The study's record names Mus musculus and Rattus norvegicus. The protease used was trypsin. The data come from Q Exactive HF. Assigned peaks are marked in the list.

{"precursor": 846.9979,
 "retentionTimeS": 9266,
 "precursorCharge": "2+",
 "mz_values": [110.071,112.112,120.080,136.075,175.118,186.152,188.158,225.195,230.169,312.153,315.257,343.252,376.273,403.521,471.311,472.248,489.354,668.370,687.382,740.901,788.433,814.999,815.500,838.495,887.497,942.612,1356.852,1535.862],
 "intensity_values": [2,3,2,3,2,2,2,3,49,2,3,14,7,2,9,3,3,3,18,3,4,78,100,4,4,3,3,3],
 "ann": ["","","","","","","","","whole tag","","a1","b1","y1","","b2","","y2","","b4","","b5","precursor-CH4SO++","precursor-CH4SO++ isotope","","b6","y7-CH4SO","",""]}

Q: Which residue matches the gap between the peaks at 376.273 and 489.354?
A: A difference of 113.081 is observed; it matches leucine or isoleucine (L/I), residue mass 113.084.

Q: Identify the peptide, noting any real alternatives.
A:
1) [+229.1629]-IQTDTVVAM[+15.9949]LK[+229.1629] (confident, 99%)

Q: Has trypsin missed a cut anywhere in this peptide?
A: No missed sites.